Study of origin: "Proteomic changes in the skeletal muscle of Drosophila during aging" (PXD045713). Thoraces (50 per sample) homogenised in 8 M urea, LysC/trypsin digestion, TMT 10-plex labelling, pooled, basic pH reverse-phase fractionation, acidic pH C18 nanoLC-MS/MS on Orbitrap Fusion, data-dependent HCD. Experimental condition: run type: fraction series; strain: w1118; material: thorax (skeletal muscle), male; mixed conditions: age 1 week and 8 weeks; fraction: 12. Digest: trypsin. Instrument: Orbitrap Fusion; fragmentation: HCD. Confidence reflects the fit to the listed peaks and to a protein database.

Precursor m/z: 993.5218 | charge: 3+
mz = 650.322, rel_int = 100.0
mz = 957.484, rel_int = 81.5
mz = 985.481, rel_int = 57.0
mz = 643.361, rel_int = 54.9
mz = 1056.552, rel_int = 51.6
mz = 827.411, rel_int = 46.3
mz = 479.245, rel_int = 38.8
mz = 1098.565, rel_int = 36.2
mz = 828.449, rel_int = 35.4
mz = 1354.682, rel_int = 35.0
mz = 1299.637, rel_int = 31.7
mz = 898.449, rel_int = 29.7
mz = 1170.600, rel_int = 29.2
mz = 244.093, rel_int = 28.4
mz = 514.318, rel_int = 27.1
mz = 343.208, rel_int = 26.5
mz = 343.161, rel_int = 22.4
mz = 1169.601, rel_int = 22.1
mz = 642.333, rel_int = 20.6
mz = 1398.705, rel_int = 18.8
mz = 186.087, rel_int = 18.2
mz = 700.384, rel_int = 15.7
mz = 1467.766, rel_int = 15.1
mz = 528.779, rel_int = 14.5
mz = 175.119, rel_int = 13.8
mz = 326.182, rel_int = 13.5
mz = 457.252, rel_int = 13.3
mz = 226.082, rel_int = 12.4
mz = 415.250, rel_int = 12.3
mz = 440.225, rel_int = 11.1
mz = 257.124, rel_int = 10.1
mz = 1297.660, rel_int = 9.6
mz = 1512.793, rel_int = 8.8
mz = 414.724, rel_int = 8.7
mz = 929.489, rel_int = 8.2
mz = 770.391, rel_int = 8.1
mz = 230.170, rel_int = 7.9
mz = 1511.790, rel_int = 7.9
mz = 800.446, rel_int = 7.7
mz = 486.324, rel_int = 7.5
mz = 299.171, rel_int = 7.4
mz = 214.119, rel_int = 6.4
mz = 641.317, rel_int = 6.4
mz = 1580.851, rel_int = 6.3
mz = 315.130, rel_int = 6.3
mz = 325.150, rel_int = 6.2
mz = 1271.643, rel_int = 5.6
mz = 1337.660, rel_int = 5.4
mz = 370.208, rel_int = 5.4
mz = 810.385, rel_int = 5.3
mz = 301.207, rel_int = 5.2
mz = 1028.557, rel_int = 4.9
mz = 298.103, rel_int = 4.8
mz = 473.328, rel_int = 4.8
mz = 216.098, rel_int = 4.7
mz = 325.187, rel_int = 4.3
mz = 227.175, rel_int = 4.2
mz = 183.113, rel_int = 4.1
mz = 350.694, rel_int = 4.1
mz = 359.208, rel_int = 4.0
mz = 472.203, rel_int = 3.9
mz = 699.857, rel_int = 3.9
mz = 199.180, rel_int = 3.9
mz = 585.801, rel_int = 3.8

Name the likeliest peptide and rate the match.
[TMT6plex]-ANVEGQEVNEVILGQALSAGQGQNPAR
Confidence in the match: 99%

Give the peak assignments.
175.119	y1
343.208	y3
457.252	y4
642.333	y6
770.391	y7
827.411	y8
898.449	y9
985.481	y10
1098.565	y11
1169.601	y12
1297.660	y13
1354.682	y14
1467.766	y15
1580.851	y16
301.207	b1
415.250	b2
514.318	b3
643.361	b4
700.384	b5
828.449	b6
957.484	b7
1056.552	b8
1170.600	b9
1299.637	b10
1398.705	b11
1511.790	b12
326.182	y3-NH3
440.225	y4-NH3
810.385	y8-NH3
1337.660	y14-NH3
486.324	a3
800.446	a6
929.489	a7
1028.557	a8
1271.643	a10
186.087	internal GQ
199.180	internal IL-CO
214.119	internal NV
216.098	internal SAG
226.082	internal NE-H2O
227.175	internal IL
244.093	internal NE
257.124	internal GQA
299.171	internal LGQ
315.130	internal EGQ
325.150	internal NVE-H2O
343.161	internal NVE
370.208	internal LGQA
472.203	internal EVNE
230.170	intact tag
1512.793	b12 isotope

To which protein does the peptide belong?
FI23938p1 (CG9149-RA, T1W0I3), residues 75 to 101 (shared; other genes: 1).